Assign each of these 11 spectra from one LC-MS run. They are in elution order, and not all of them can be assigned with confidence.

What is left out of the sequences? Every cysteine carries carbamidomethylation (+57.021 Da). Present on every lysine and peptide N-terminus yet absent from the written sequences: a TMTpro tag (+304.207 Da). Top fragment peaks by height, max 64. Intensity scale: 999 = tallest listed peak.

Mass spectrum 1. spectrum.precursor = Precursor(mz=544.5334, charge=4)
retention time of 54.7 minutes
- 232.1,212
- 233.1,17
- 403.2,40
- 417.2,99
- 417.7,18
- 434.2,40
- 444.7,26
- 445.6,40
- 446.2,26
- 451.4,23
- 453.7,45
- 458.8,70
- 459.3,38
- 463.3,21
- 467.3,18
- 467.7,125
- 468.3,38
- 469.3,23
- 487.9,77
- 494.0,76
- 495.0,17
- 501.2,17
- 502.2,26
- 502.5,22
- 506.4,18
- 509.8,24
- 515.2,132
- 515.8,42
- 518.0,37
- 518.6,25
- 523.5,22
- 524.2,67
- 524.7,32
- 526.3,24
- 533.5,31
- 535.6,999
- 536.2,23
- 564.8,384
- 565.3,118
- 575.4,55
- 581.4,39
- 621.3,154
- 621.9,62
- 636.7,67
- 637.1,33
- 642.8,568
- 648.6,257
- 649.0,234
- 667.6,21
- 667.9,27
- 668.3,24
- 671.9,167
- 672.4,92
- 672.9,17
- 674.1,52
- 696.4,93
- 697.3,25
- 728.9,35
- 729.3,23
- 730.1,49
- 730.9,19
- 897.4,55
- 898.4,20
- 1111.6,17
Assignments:
- 232.1: y2
- 564.8: y11 2+
- 621.3: y12 2+
- 671.9: y13 2+
- 434.2: b1
- 581.4: b2
- 696.4: b3
- 417.2: b4 2+
- 467.7: b5 2+
- 648.6: b15 3+
- 642.8: b15-H2O 3+
- 697.3: b3 iso1
Match: EFDHTLPSRPSISGDGR
Assignment confidence: almost certain
PTMs: only the fixed ones | Precursor error: +0.2 ppm | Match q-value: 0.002

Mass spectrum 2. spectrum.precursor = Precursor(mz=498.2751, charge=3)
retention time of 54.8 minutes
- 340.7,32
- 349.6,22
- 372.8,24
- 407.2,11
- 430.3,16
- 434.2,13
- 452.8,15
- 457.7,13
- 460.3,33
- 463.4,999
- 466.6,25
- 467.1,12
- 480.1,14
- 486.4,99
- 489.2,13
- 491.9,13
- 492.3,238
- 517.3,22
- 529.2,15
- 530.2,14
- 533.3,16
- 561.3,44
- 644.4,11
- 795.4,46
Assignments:
- 460.3: y4
- 561.3: y5
- 349.6: y6 2+
- 795.4: b4
- 466.6: b5 2+
- 517.3: b6 2+
- 492.3: prec-H2O 3+
Match: EVFDHTSVVR
Assignment confidence: almost certain
PTMs: only the fixed ones | Precursor error: +1.9 ppm | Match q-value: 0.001

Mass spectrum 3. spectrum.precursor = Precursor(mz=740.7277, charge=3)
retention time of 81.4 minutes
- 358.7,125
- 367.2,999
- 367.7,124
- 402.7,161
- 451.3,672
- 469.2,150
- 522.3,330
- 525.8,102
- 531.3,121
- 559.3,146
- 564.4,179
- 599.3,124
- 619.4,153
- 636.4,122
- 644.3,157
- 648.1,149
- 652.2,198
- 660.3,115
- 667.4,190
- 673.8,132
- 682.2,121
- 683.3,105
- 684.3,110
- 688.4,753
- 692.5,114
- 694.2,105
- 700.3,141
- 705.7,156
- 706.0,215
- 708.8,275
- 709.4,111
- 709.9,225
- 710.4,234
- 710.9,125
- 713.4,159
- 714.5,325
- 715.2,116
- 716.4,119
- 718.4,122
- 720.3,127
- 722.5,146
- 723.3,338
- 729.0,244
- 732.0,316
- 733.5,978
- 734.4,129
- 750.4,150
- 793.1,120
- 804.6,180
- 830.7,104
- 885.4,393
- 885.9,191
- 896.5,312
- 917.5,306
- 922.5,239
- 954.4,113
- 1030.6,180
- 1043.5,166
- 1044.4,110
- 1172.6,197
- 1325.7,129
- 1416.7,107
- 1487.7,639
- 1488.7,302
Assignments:
- 451.3: y1
- 522.3: y2
- 636.4: y3
- 804.6: y5
- 531.3: b2
- 896.5: b5
- 1043.5: b6
- 1172.6: b7
- 644.3: b8 2+
- 1416.7: b9
- 708.8: b9 2+
- 793.1: b11 2+
- 885.4: b13 2+
- 619.4: y3-NH3
- 1030.6: y7-H2O
- 367.2: y4 2+ or b4 2+
- 716.4: y4-NH3 or b4-NH3
- 733.5: y4 or b4
- 1487.7: y10 or b10
- 1044.4: b6 iso1
Match: LLDSYFEDEAPNAK
Assignment confidence: almost certain
PTMs: only the fixed ones | Precursor error: +0.3 ppm | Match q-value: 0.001

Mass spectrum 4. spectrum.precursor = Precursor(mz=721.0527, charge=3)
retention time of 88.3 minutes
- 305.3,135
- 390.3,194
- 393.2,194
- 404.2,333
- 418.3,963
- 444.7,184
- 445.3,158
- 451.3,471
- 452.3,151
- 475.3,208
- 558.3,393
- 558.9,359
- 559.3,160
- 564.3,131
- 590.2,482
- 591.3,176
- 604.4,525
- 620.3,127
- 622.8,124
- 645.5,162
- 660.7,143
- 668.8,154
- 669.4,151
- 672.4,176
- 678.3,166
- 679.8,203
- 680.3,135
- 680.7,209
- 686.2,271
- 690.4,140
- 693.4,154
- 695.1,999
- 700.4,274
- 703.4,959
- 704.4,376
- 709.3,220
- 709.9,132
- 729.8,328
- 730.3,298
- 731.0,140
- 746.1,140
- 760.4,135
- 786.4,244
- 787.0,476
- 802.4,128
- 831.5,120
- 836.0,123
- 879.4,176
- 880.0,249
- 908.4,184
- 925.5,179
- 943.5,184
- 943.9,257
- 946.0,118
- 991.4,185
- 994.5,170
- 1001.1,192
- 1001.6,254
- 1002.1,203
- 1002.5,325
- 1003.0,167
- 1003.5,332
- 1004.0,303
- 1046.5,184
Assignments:
- 404.2: y4
- 590.2: y6
- 703.4: y7
- 802.4: y8
- 1046.5: y10
- 418.3: b1
- 760.4: b5
- 831.5: b6
- 1002.5: b8
- 558.3: b9 2+
- 680.3: b11 2+
- 729.8: b12 2+
- 786.4: b13 2+
- 880.0: b15 2+
- 908.4: b16 2+
- 943.5: b17 2+
- 994.5: b18 2+
- 390.3: a1
- 475.3: y5 or b2
- 591.3: y6 iso1
- 704.4: y7 iso1
Match: IGGIDAGNLDEVLDAGATR
Assignment confidence: almost certain
PTMs: only the fixed ones | Precursor error: +0.7 ppm | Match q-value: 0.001

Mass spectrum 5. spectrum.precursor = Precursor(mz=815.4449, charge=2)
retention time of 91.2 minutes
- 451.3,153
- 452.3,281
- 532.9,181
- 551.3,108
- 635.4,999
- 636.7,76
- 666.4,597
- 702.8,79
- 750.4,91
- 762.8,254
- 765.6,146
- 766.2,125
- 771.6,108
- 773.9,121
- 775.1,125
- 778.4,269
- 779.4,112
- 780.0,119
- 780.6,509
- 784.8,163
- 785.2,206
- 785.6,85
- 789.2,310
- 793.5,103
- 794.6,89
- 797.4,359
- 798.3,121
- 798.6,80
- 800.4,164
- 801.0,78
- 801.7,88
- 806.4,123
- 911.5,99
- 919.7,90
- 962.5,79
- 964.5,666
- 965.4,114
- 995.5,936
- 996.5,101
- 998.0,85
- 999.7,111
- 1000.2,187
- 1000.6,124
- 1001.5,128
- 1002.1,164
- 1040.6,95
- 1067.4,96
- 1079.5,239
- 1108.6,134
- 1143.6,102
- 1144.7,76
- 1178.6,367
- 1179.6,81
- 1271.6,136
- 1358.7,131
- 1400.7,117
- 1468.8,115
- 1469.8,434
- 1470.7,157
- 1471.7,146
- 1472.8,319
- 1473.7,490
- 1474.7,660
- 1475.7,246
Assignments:
- 635.4: y5
- 750.4: y6
- 964.5: y8
- 1079.5: y9
- 1178.6: y10
- 452.3: b1
- 551.3: b2
- 666.4: b3
- 779.4: b4
- 995.5: b6
- 1108.6: b7
- 1271.6: b8
- 1358.7: b9
- 806.4: prec-H2O 2+
- 965.4: y8 iso1
- 996.5: b6 iso1
- 1179.6: y10 iso1
Match: FVDLTDLYSPR
Assignment confidence: almost certain
PTMs: only the fixed ones | Precursor error: +1.1 ppm | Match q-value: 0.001

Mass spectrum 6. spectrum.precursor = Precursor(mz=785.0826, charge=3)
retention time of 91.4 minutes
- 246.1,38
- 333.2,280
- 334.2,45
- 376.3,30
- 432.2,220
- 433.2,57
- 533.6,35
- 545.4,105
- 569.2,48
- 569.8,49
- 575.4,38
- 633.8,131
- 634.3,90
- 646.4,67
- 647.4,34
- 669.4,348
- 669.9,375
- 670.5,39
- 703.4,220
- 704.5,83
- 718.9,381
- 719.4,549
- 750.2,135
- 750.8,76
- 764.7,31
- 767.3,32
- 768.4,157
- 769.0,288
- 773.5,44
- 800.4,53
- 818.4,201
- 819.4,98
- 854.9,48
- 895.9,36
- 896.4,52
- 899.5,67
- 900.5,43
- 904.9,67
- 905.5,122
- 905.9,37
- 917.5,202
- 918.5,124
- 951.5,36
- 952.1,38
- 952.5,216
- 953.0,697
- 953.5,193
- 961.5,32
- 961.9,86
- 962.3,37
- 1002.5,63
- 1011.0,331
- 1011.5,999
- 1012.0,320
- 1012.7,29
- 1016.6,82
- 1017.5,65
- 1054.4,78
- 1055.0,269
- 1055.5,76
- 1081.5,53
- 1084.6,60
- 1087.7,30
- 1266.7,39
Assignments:
- 246.1: y2
- 333.2: y3
- 432.2: y4
- 545.4: y5
- 646.4: y6
- 703.4: y7
- 818.4: y8
- 917.5: y9
- 1016.6: y10
- 1087.7: y11
- 376.3: b1
- 575.4: b4
- 951.5: b7
- 1266.7: b10
- 633.8: b10 2+
- 669.4: b11 2+
- 718.9: b12 2+
- 768.4: b13 2+
- 904.9: b16 2+
- 961.9: b17 2+
- 1011.5: b18 2+
- 1055.0: b19 2+
- 800.4: y8-H2O
- 899.5: y9-H2O
- 895.9: b16-H2O 2+
- 953.0: b17-H2O 2+
- 433.2: y4 iso1
- 647.4: y6 iso1
- 704.5: y7 iso1
- 819.4: y8 iso1
- 918.5: y9 iso1
- 1017.5: y10 iso1
Match: AAGATFQDAEAVVDGTLVSAR
Assignment confidence: highly likely
PTMs: only the fixed ones | Precursor error: +0.6 ppm | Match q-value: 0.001

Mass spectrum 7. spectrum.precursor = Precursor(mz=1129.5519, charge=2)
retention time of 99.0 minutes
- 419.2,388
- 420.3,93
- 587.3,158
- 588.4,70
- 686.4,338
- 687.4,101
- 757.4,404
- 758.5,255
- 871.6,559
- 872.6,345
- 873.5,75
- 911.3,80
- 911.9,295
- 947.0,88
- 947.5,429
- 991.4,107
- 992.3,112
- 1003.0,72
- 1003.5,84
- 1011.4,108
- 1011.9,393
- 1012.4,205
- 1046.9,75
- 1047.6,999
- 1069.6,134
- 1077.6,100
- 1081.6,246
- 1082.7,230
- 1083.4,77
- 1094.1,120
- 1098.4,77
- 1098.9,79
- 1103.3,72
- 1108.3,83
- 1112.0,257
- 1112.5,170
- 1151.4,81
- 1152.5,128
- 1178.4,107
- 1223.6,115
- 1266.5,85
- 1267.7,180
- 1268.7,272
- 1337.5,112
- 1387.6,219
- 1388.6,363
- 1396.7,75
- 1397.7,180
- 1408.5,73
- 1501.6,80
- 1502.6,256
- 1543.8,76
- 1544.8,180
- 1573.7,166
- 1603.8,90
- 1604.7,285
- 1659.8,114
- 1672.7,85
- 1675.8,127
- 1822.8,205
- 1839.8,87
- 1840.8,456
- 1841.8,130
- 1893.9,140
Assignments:
- 991.4: y8
- 1387.6: y12
- 1501.6: y13
- 1839.8: y17
- 419.2: b1
- 587.3: b3
- 686.4: b4
- 757.4: b5
- 871.6: b6
- 1081.6: b8
- 1267.7: b10
- 1396.7: b11
- 1543.8: b12
- 1822.8: y17-NH3
- 420.3: b1 iso1
- 588.4: b3 iso1
- 687.4: b4 iso1
- 758.5: b5 iso1
- 872.6: b6 iso1
Match: NPAVANPLGEEFDYAEAF
Assignment confidence: almost certain
PTMs: only the fixed ones | Precursor error: +1.3 ppm | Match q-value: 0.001

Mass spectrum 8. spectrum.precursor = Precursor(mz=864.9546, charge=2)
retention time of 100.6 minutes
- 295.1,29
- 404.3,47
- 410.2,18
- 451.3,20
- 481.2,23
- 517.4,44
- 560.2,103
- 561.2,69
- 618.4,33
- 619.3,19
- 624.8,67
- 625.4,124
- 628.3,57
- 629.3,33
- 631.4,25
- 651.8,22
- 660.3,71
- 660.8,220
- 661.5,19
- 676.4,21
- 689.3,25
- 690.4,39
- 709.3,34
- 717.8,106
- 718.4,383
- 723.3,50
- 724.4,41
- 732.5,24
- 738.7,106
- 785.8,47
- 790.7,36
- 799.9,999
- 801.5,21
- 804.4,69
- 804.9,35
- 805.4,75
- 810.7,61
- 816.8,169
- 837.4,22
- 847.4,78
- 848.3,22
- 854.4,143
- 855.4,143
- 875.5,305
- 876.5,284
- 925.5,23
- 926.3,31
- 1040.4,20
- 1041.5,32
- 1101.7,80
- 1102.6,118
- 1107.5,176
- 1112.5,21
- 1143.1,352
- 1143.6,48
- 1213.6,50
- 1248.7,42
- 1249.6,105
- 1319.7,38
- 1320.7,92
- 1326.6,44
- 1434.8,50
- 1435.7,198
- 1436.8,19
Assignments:
- 295.1: y2
- 410.2: y3
- 481.2: y4
- 628.3: y5
- 854.4: y7
- 925.5: y8
- 1040.4: y9
- 404.3: b1
- 517.4: b2
- 618.4: b3
- 689.3: b4
- 804.4: b5
- 875.5: b6
- 1101.7: b8
- 1248.7: b9
- 1319.7: b10
- 1434.8: b11
Match: VLTADAPEFADYL
Assignment confidence: highly likely
PTMs: only the fixed ones | Precursor error: +0.2 ppm | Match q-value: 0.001

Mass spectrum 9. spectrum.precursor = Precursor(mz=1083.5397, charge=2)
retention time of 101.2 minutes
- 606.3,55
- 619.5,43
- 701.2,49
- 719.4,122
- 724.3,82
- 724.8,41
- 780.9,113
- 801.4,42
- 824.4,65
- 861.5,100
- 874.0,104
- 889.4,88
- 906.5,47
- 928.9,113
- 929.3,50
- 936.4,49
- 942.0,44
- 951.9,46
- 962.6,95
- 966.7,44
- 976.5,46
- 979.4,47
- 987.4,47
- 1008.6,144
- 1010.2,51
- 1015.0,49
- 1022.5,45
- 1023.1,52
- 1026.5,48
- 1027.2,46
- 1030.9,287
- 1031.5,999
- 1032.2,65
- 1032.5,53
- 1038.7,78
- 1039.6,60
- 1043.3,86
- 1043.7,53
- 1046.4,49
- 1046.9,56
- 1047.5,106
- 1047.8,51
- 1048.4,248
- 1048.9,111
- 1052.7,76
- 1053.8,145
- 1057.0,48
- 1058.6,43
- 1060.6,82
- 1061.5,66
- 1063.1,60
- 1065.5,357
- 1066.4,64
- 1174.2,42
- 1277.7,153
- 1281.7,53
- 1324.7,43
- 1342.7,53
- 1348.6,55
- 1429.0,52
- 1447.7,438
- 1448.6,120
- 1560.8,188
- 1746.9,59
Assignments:
- 606.3: y6
- 719.4: y7
- 889.4: y9
- 1342.7: y14
- 824.4: b5
- 1277.7: b10
- 1348.6: b11
- 1447.7: b12
- 1560.8: b13
- 1746.9: b14
- 701.2: y7-H2O
- 1324.7: y14-H2O
- 1008.6: a7
- 1448.6: b12 iso1
Match: AFDADPDAAVAVLWGEGGT
Assignment confidence: more likely than not

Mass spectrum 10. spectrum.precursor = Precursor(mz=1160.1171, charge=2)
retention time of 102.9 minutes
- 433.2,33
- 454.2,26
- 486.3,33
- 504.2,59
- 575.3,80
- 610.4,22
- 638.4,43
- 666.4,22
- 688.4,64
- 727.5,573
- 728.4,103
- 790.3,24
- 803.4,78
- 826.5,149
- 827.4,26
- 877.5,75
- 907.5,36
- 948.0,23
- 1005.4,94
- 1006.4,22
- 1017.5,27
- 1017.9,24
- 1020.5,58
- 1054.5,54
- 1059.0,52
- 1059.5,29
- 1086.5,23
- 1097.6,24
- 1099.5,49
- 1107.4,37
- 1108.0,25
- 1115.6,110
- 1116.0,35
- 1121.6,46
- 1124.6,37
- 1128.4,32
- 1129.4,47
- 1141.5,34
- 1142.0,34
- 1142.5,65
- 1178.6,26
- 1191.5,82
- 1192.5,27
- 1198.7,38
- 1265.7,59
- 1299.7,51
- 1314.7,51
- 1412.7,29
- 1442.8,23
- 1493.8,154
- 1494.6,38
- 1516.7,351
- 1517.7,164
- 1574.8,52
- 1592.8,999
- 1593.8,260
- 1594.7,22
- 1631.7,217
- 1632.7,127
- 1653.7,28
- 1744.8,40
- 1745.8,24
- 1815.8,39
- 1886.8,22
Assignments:
- 727.5: y8
- 826.5: y9
- 1054.5: y11
- 1141.5: y12
- 1198.7: y13
- 1299.7: y14
- 1412.7: y15
- 907.5: b6
- 1020.5: b7
- 1121.6: b8
- 1178.6: b9
- 1265.7: b10
- 1493.8: b12
- 1592.8: b13
- 790.3: b5-H2O
- 1574.8: b13-H2O
- 728.4: y8 iso1
- 827.4: y9 iso1
- 1494.6: b12 iso1
- 1593.8: b13 iso1
Match: DSATEVLTGSDLVPGLADALA
Assignment confidence: highly likely
PTMs: only the fixed ones | Precursor error: +0.8 ppm | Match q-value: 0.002

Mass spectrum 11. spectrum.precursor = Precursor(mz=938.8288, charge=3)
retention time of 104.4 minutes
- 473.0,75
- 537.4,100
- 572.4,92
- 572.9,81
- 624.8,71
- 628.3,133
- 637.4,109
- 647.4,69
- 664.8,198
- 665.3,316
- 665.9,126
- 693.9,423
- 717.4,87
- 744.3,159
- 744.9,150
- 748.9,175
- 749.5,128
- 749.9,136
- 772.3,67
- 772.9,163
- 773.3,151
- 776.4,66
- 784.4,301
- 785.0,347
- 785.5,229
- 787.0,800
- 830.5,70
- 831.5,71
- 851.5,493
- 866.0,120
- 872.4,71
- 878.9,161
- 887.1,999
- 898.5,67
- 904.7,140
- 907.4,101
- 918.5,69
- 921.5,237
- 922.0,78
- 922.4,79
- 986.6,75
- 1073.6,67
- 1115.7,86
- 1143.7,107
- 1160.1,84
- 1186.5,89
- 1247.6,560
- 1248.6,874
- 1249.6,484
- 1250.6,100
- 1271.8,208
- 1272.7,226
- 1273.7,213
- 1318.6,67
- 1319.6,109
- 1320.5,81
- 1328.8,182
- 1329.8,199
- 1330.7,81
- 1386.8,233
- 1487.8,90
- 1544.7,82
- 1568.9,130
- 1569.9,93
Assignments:
- 647.4: y5
- 776.4: y6
- 1247.6: y10
- 1318.6: y11
- 744.3: y13 2+
- 772.9: y14 2+
- 872.4: y16 2+
- 717.4: b4
- 830.5: b5
- 1143.7: b8
- 1271.8: b9
- 1328.8: b10
- 748.9: b12 2+
- 784.4: b13 2+
- 918.5: y7-H2O
- 1115.7: a8
- 572.4: y4-H2O or b8 2+
Match: LLADLLEAQGPAAPTLCEGWQTR
Assignment confidence: highly likely
PTMs: only the fixed ones | Precursor error: -2.2 ppm | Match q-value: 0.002

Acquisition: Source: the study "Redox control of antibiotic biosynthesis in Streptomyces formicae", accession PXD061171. Sample origin: Streptomyces formicae. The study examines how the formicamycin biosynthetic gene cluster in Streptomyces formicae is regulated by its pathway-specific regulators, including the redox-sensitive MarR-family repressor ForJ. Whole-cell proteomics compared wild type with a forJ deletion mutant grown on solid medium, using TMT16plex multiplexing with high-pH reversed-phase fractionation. Experimental condition: material: whole-cell biomass; medium: SFM agar; time: 5 days growth. Proteolysis: trypsin. Precursors were fragmented using CID; instrument: Orbitrap Eclipse. Fragment tolerance: 0.5 m/z.